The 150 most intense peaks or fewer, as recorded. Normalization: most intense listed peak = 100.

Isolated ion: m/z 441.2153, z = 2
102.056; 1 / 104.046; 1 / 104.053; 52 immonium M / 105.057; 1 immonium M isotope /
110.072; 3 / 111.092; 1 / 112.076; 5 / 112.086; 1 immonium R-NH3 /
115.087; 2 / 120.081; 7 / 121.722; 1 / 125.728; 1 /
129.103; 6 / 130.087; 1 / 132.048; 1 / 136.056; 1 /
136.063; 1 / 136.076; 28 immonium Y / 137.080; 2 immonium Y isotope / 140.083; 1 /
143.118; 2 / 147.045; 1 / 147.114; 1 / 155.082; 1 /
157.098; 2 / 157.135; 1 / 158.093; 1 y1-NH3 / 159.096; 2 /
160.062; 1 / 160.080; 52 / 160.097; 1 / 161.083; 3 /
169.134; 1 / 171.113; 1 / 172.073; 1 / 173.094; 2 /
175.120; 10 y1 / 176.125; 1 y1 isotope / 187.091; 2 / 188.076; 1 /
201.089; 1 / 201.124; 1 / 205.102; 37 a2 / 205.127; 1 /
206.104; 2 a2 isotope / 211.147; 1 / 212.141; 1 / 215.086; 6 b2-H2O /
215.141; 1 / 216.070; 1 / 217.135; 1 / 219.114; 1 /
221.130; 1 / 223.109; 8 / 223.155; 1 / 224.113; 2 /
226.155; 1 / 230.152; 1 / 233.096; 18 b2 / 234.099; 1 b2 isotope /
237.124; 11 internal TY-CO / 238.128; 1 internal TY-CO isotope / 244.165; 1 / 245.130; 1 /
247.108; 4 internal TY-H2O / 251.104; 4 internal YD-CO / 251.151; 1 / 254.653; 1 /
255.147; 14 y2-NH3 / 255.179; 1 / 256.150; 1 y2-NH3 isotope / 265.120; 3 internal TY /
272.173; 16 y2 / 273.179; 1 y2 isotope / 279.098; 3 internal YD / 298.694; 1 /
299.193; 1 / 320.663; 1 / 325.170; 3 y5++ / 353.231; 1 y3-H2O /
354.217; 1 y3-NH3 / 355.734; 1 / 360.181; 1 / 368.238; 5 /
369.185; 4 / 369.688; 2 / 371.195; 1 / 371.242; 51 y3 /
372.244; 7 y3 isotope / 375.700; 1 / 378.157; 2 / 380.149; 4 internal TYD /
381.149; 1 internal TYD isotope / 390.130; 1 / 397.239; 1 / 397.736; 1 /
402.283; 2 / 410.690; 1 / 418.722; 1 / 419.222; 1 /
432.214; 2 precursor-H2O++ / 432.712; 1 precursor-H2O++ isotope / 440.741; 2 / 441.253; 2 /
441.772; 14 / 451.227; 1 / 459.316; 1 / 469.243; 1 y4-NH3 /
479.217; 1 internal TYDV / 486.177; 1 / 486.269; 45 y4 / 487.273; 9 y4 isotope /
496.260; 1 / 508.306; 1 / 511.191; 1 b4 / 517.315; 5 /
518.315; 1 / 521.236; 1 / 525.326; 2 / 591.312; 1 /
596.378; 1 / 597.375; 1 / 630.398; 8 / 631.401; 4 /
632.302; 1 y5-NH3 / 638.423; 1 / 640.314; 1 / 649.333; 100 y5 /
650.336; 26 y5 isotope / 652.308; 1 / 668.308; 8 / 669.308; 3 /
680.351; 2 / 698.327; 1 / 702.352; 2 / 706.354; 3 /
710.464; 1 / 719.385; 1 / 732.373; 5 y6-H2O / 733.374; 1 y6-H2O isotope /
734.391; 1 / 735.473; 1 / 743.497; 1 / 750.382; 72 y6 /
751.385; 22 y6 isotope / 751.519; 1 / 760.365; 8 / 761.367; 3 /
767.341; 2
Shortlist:
1. MTYDVPR - confident
Formula: C38H60N10O12S
Calculated mass: 880.4113 Da
Precursor mass error: +5.4 ppm
Share of listed intensity explained: 70%
Backbone bonds with an ion: 6 of 6
From protein: NAD-dependent epimerase (C3Y92_03590, A0A4P6HGZ1)
Precursor neutral mass: 880.416 Da

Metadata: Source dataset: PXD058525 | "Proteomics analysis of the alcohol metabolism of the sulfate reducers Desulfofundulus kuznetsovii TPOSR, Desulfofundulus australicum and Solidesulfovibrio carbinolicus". The sample: material: cells; genotype: wild type; treatment: electron donor: methanol; dose: 20 mM; medium: sulfate basal medium with cobalt and vitamin B12; time: mid-exponential phase. The sample was digested using trypsin. Tandem mass spectra were obtained on Orbitrap Exploris 480 by means of HCD fragmentation.